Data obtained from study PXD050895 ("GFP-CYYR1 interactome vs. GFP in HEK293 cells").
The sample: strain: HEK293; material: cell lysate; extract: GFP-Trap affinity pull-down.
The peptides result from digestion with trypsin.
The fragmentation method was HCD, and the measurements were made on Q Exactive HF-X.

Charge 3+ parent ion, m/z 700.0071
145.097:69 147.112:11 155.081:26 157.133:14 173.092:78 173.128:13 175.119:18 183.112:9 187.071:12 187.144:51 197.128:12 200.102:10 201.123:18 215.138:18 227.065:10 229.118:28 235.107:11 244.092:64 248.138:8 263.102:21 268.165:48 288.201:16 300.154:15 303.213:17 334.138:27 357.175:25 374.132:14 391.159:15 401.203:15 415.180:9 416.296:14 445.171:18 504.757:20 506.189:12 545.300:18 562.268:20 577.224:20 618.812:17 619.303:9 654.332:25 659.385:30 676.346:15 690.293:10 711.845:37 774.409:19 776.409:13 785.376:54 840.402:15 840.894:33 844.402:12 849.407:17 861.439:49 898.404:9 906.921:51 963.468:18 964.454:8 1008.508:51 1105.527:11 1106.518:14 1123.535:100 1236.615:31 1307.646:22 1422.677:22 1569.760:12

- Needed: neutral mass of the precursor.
  2096.999 Da, where the mass equals 3 times (m/z − 1.00728).

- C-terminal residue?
  Lysine, written K.

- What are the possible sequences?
  ATLDQFDAIDFSDNEIRK (99%)

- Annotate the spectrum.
  147.112	y1
303.213	y2
416.296	y3
659.385	y5
774.409	y6
861.439	y7
1008.508	y8
504.757	y8^2+
1123.535	y9
562.268	y9^2+
1236.615	y10
618.812	y10^2+
1307.646	y11
654.332	y11^2+
1422.677	y12
711.845	y12^2+
1569.760	y13
785.376	y13^2+
849.407	y14^2+
906.921	y15^2+
963.468	y16^2+
173.092	b2
401.203	b4
1105.527	y9-H2O
1106.518	y9-NH3
840.402	y14-H2O^2+
840.894	y14-NH3^2+
898.404	y15-NH3^2+
155.081	b2-H2O
268.165	b3-H2O
145.097	a2
187.071	int DA
187.144	int TL-CO
197.128	int TL-H2O
201.123	int LD-CO
215.138	int TL
229.118	int LD
235.107	int FS
244.092	int DQ
263.102	int FD
300.154	int DAI
334.138	int FDA
357.175	int LDQ
391.159	int DQF
415.180	int DAID
506.189	int DQFD

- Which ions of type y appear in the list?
  y1, y2, y3, y5, y6, y7, y8, y9, y10, y11, y12, y13, y14, y15 and y16.